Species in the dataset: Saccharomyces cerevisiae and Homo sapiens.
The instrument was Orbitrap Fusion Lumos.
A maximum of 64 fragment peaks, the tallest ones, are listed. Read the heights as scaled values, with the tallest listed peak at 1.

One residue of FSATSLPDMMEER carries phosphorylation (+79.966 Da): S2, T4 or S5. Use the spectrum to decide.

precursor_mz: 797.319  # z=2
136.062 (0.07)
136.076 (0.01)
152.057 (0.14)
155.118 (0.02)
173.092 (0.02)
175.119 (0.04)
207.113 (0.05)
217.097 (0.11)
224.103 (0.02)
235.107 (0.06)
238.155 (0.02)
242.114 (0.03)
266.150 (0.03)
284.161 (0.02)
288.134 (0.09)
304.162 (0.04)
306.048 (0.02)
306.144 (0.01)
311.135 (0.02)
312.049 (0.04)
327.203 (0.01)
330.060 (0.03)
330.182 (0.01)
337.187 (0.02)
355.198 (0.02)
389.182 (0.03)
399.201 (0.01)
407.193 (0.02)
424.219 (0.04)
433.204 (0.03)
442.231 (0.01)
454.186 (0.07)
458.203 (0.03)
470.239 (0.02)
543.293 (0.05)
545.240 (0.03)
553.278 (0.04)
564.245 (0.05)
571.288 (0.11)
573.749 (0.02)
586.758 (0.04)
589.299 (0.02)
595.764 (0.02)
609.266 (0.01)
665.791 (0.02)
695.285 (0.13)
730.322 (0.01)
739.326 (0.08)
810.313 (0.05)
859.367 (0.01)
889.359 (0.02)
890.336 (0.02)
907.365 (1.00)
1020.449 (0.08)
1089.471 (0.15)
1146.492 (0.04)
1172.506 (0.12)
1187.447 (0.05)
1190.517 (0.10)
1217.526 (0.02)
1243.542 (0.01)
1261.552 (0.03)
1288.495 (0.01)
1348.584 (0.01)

The site is S5: FSATS(ph)LPDMMEER. With the modification on S5 there is a fit to b4 at 407.193 and y9 at 1187.447; with it on T4 there is not. Localization to S5 is in line with b2 at 235.107, b4 at 407.193 and y9 at 1187.447; localization to S2 is not.

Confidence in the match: 0.99
Peak labels:
173.092	internal AT
175.119	y1
207.113	a2
217.097	b2-H2O
235.107	b2
288.134	b3-H2O
304.162	y2
306.144	b3
389.182	b4-H2O
407.193	b4
433.204	y3
454.186	y7^2
545.240	y9-H3PO4^2
564.245	y4
589.299	b6-H3PO4
595.764	y10-H3PO4^2
695.285	y5
810.313	y6
889.359	y7-H2O
890.336	y7-NH3
907.365	y7
1020.449	y8
1089.471	y9-H3PO4
1187.447	y9
1190.517	y10-H3PO4
1261.552	y11-H3PO4
1288.495	y10
1348.584	y12-H3PO4